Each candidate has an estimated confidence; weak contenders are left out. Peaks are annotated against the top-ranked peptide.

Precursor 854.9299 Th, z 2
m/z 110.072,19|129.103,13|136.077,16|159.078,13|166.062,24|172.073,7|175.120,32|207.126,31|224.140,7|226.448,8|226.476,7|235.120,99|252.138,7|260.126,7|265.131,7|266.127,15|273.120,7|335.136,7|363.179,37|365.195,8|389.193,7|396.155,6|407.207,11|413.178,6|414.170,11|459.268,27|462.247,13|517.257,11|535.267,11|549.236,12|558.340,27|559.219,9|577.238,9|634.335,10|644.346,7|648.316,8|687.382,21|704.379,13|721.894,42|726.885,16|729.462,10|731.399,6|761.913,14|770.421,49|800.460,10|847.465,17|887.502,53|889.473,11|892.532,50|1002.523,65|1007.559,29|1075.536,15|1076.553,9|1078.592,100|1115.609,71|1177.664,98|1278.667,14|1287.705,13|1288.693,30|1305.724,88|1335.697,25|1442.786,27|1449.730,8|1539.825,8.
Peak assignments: y_1 +R 175.120; y_4 +GQV 459.268; y_5 +V 558.340; y_6 +E 687.382; y_7 +L 800.460; y_8 +S 887.502; y_9 +D 1002.523; y_10 +L 1115.609; y_11 +Y 1278.667; y_12 +G 1335.697; y_13 +N 1449.730; b_2 +TG 159.078; b_3 +T 260.126; b_5-H2O 413.178; b_5-NH3 414.170; internal GTN 273.120; internal NGY 335.136; imm(Y) 136.077
Shortlist:
- TGTNGYLDSLEVGQVR | 99%
Modifications: none
Molecular formula: C72H117N21O27
Calculated mass: 1707.8428 Da
Precursor mass error: +1.4 ppm
Share of listed intensity explained: 29%
Cleavages seen: 12 of 15
Measured neutral mass: 1707.845 Da
Peptide ends: one end was not made by the enzyme

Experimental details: Enzymatic digestion was performed using trypsin. The technique used to fragment the peptides was HCD.